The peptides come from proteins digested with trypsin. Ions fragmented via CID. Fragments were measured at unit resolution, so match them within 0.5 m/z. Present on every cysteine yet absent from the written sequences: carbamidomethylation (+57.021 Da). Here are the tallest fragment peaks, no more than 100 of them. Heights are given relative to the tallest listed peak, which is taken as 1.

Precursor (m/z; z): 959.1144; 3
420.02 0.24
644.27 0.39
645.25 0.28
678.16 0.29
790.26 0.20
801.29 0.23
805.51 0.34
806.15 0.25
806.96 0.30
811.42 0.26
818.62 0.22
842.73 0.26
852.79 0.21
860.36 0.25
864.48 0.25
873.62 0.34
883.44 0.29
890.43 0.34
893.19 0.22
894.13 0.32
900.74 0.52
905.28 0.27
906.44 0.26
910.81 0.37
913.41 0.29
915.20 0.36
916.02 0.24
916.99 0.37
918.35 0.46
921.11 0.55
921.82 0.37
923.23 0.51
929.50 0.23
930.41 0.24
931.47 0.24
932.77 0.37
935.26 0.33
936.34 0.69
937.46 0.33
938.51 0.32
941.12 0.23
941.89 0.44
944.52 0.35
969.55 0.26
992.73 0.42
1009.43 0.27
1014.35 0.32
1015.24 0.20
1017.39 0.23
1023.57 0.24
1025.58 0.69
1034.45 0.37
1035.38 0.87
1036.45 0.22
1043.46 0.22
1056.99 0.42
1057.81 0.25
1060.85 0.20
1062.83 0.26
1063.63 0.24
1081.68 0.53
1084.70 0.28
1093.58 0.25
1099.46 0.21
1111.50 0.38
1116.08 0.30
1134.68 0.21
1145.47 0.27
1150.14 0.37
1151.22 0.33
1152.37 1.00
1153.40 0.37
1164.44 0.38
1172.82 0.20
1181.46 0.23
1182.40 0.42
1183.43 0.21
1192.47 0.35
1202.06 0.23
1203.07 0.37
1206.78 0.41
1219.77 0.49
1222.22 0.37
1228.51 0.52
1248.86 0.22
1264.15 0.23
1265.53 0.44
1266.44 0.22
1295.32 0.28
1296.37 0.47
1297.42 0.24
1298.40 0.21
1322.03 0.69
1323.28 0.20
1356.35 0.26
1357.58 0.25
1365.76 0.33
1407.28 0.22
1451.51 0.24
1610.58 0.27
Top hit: IMKPQDFEYIWQNFVEQEEGESK selected as M+1
Estimated confidence: 0.80
Neutral mass: 2874.321 Da (M+1 peak)
Peak assignments:
| m/z | ion |
|---|---|
| 420.02 | y_4 |
| 678.16 | y_6 |
| 790.26 | b_12++ |
| 805.51 | y_13++ |
| 860.36 | b_7 |
| 921.11 | b_14++ |
| 935.26 | y_8 |
| 1017.39 | y_9-NH3 |
| 1034.45 | y_9 |
| 1035.38 | b_16++ |
| 1081.68 | y_17++ |
| 1099.46 | b_17++ |
| 1152.37 | b_9 |
| 1153.40 | b_9 isotope |
| 1181.46 | y_10 |
| 1203.07 | y_19++ |
| 1228.51 | b_19++ |
| 1265.53 | b_10 |
| 1266.44 | b_10 isotope |
| 1451.51 | b_11 |